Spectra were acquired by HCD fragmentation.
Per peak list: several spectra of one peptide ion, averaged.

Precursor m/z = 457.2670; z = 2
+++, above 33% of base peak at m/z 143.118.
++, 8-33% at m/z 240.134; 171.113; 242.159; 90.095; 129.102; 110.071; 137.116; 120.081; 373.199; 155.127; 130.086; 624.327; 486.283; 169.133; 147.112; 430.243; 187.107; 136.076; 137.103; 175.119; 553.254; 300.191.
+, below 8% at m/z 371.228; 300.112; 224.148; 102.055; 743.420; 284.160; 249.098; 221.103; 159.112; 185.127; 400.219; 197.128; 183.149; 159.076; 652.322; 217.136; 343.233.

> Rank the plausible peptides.
AVASVLMSK(+8)
Match confidence: very high, 99%

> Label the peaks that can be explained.
137.12 y1-H2O; 143.12 a2; 155.13 y1; 171.11 b2; 224.15 y2-H2O; 300.19 int SVL; 371.23 int ASVL; 373.20 y3; 486.28 y4; 743.42 y7